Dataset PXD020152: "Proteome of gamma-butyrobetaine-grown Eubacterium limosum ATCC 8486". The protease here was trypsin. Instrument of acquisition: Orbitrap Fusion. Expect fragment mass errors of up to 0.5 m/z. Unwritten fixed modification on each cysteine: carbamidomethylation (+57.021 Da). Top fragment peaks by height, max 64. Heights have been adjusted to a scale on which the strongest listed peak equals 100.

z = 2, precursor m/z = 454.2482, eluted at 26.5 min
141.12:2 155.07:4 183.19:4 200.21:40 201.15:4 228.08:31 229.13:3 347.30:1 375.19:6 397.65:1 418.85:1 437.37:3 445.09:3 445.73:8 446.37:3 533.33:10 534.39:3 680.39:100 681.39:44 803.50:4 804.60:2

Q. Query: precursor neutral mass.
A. Subtract 1.00728 from the m/z and multiply the result by 2: 906.482 Da.

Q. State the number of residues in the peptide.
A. 8 residues in total.

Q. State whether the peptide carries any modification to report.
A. No modification to report.

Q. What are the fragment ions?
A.
y(5)	533.33
y(6) +F	680.39
b(2) +NI	228.08
b(3) +F	375.19
a(2)	200.21
y(5) 13C	534.39
y(6) 13C	681.39

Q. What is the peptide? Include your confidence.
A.
1. NIFGETVK (confidence 0.99)

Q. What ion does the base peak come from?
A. m/z 680.39 represents y(6), namely the last 6 residues (FGETVK), charge 1+.

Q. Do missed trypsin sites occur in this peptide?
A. Missed sites: 0.

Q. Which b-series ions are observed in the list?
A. b2 and b3.